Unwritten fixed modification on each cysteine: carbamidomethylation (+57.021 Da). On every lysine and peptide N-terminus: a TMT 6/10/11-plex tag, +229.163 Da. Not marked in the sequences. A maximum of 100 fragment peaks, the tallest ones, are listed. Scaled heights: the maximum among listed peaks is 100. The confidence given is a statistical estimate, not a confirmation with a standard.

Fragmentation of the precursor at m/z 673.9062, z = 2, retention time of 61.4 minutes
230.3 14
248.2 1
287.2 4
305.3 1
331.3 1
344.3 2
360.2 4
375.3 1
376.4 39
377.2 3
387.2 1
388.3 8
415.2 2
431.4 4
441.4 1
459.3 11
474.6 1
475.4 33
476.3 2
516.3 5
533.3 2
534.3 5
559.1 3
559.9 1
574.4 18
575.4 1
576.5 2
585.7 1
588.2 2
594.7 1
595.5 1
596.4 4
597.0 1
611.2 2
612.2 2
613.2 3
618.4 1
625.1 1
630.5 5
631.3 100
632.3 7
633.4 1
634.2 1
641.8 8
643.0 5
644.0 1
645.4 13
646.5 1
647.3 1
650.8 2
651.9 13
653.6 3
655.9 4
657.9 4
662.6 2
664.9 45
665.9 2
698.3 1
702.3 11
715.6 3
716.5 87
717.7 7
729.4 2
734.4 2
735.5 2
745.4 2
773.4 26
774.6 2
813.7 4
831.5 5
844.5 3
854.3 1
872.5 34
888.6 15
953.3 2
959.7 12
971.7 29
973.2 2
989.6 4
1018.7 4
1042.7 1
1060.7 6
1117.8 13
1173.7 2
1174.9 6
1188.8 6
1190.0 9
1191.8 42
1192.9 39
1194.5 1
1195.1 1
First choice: GTAGDAAVVK
Assignment confidence: very high
Modified residues: only the fixed ones; Calculated monoisotopic mass: 1345.7971 Da; Intensity explained: 67%; Protein match: Pre-mRNA-processing factor 19 (PAPYR_1961, A0ABQ8UQH0); Stretches of unproven order: none
Marked peaks: y(1) at 376.4, y(2) at 475.4, y(3) at 574.4, y(4) at 645.4, y(5) at 716.5, y(6) at 831.5, y(7) at 888.6, y(8) at 959.7, y(9) at 1060.7, b(1) at 287.2, b(2) at 388.3, b(3) at 459.3, b(4) at 516.3, b(5) at 631.3, b(6) at 702.3, b(7) at 773.4, b(8) at 872.5, b(9) at 971.7, y(6)-18 at 813.7, b(5)-18 at 613.2, a(2) at 360.2, a(3) at 431.4, a(7) at 745.4, a(8) at 844.5, precursor-18^2+ at 664.9, y(1) M+1 at 377.2, y(2) M+1 at 476.3, y(3) M+1 at 575.4, b(5) M+1 at 632.3, y(4) M+1 at 646.5

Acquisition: The origin of the sample is Paratrimastix pyriformis. Sample conditions: material: cells; tmt channels: differential centrifugation subcellular fractions (LOPIT). Proteins were digested with trypsin. Instrument = Orbitrap Fusion; fragmentation = CID. Low-resolution MS/MS; allow 0.5 m/z on fragment masses.